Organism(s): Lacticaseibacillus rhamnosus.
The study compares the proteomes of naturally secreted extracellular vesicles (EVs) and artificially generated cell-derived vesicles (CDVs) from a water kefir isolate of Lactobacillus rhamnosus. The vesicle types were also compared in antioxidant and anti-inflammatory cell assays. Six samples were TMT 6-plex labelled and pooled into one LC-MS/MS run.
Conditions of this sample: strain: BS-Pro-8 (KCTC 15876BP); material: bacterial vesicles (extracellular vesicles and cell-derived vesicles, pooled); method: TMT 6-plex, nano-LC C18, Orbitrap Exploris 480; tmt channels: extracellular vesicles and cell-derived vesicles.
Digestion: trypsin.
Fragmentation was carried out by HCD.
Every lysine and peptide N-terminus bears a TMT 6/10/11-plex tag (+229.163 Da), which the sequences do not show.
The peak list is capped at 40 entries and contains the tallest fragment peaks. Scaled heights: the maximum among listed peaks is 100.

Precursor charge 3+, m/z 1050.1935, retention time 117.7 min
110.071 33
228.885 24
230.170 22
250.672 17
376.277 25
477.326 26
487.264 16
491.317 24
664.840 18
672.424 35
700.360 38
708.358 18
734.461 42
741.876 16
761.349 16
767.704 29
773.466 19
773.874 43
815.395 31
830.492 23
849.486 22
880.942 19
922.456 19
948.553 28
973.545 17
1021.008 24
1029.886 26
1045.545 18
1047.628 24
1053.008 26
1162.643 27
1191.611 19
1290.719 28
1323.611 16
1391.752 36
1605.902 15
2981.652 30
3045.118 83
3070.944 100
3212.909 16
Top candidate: FVESSHYEN[Deamidated]TPYDVYGSLGTPAQK
Estimated confidence: moderate, 75%
Observed mass: 3147.559 Da
Identified fragments: 110.071 Imm-H, 230.170 cleaved tag, 376.277 y1, 672.424 y4, 761.349 b11^2, 773.466 y5, 830.492 y6, 1323.611 b9